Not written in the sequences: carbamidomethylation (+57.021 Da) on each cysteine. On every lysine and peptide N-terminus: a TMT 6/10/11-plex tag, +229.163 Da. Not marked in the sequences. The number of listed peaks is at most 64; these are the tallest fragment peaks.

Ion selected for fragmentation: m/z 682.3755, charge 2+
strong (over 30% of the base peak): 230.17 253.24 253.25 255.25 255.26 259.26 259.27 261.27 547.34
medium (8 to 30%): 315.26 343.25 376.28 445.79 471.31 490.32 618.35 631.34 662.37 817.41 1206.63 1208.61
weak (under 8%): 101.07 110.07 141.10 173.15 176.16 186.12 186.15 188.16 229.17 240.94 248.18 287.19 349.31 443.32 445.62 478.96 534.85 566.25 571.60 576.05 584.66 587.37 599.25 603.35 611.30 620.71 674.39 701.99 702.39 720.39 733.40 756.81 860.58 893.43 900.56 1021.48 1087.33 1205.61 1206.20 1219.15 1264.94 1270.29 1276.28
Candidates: {"LQCAN[Deamidated]GNK": "very strong, 99%"}
Formula: C51[13C]8H100N14[15N]2O18S; Theoretical neutral mass: 1362.7331 Da; Share of listed intensity explained: 29%; Bonds covered: 7 of 7; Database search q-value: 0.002; Precursor neutral mass: 1362.736 Da; Stretches of unproven order: none
Peak assignments:
101.07 Q immonium
230.17 tag ion
315.26 a1
343.25 b1
376.28 y1
443.32 a2
471.31 b2
490.32 y2
547.34 y3
603.35 a3
631.34 b3
662.37 y4
674.39 a4
702.39 b4
733.40 y5
817.41 b5
893.43 y6
1021.48 y7

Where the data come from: Sample: Mytilus galloprovincialis. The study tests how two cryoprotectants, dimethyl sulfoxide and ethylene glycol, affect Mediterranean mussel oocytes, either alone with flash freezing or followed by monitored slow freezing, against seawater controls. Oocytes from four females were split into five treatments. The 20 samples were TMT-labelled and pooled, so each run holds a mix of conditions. Conditions of this sample: material: oocytes; multiplexed conditions: seawater control, DMSO 1.5 M, ethylene glycol 1.5 M, each cryoprotectant with flash freezing or monitored slow freezing; fraction: 4. The peptides come from proteins digested with trypsin. Instrument for these spectra: LTQ Orbitrap Elite.